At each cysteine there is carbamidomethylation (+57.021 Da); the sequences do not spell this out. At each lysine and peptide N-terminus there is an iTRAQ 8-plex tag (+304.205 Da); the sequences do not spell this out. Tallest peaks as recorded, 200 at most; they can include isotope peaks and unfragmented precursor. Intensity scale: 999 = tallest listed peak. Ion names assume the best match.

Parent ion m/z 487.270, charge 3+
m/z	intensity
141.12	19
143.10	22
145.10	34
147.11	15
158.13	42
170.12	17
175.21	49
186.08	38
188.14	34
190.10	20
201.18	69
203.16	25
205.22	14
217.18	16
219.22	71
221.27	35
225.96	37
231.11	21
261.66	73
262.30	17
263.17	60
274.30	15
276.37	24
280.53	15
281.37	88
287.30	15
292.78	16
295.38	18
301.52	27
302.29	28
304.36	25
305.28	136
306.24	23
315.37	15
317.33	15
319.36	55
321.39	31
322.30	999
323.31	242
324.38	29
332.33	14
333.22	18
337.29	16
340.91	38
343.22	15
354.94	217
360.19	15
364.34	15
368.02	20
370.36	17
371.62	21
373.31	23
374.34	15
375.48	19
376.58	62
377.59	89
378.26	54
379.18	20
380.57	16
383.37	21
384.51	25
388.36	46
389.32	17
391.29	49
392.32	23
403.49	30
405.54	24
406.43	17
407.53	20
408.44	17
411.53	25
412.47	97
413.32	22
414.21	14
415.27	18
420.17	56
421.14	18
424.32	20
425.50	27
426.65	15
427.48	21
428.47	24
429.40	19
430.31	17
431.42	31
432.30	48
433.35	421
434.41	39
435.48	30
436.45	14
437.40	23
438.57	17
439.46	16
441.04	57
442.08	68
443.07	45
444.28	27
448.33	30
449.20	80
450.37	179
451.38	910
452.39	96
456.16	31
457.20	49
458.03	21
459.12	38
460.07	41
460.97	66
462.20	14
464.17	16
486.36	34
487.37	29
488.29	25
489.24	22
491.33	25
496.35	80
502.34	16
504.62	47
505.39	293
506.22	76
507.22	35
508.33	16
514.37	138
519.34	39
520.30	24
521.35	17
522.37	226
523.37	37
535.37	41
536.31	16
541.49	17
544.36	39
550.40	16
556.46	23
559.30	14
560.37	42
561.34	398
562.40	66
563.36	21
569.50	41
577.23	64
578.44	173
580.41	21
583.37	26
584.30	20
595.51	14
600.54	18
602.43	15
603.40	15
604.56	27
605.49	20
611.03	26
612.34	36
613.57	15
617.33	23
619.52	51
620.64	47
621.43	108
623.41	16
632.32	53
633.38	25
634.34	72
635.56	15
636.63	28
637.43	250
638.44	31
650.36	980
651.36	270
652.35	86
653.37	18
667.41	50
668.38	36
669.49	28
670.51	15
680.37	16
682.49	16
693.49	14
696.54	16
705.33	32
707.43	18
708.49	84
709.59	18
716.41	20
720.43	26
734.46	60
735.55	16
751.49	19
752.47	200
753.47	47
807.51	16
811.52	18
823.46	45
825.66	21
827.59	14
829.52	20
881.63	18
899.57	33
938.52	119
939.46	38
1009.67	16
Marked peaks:
m/z 281.37: b2 2+
m/z 354.94: b3 2+
m/z 412.47: b4 2+
m/z 433.35: b1
m/z 434.41: b1 M+1
m/z 450.37: y5 2+
m/z 451.38: y1
m/z 452.39: y1 M+1
m/z 514.37: y6 2+
m/z 522.37: y2
m/z 523.37: y2 M+1
m/z 561.34: b2
m/z 562.40: b2 M+1
m/z 637.43: y3
m/z 638.44: y3 M+1
m/z 708.49: b3
m/z 709.59: b3 M+1
m/z 752.47: y4
m/z 753.47: y4 M+1
m/z 823.46: b4
m/z 899.57: y5
m/z 938.52: b5
m/z 939.46: b5 M+1
Best match: QQFDDAK [firm]
Modified residues: only the fixed ones; Calculated mass: 1458.7928 Da; Explained intensity: 32%; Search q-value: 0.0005; Measured neutral mass: 1458.788 Da

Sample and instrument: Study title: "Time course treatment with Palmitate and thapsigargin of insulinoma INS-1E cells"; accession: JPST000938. The sample was sourced from Rattus rattus. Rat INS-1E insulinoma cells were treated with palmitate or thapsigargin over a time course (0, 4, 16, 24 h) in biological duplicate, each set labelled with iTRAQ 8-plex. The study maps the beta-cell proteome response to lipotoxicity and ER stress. Sample details: material: INS-1E insulinoma cells; strain: INS-1E. Digested with trypsin. The instrument was LTQ Orbitrap Velos, and the fragmentation method was CID. The fragment scans are low resolution (about ±0.5 m/z).